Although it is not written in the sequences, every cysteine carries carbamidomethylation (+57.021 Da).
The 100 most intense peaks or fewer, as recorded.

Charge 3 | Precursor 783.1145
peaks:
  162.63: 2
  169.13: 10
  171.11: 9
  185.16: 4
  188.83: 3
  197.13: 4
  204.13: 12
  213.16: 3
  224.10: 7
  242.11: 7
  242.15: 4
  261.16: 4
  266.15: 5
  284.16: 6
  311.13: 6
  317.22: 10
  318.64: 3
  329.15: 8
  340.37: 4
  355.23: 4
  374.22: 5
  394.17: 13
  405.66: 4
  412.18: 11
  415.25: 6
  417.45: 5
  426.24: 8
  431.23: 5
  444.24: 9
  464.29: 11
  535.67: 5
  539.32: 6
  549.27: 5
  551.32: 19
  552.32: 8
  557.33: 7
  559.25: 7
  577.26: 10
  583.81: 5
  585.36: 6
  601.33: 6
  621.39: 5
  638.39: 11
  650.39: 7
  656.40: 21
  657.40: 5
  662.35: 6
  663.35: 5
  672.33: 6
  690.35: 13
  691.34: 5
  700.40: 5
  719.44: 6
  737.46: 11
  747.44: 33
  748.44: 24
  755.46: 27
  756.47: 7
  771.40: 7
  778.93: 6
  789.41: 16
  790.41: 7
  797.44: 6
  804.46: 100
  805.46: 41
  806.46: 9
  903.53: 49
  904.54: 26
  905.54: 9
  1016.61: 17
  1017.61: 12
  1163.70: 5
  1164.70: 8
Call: VAASTLLVPSGSTFLVGPVSFLGK, 0.99
Elemental formula: C110H179N25O31; Intensity explained: 66%; Bond coverage: 13 of 23; Residues whose order the peaks leave open: V1-A2, S4-L7, P9-F14, G23-K24
Labelled peaks:
804.46 y8
903.53 y9
805.46 y8 isotope
747.44 y7
755.46 b8
748.44 y7 isotope
656.40 b7
551.32 y5
1016.61 y10
1017.61 y10 isotope
204.13 y2
464.29 y4
737.46 b8-18
638.39 b7-18
317.22 y3
577.26 int. PSGSTF
169.13 int. VP-28
171.11 b2
329.15 int. PSGS
552.32 y5 isotope
756.47 b8 isotope
242.11 int. PSG
650.39 y6
224.10 int. PSG-18
601.33 int. PVSFLG
284.16 int. VPS
431.23 int. PVSF
266.15 int. VPS-18
374.22 y7^2
657.40 b7 isotope
261.16 int. FL
242.15 b3
185.16 int. LV-28
197.13 int. VP
213.16 int. LV

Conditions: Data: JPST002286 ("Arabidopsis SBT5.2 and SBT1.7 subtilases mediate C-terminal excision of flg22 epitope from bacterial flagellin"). Conditions of this sample: organism: Arabidopsis thaliana; strain: Columbia; material: native 2D gel piece of submerged culture medium; genotype: wild type; medium: B5 liquid medium with 1% sucrose; extract: in-gel Lys-C/trypsin digest. The peptides come from proteins digested with trypsin. Mass spectrometer Q Exactive, fragmentation HCD.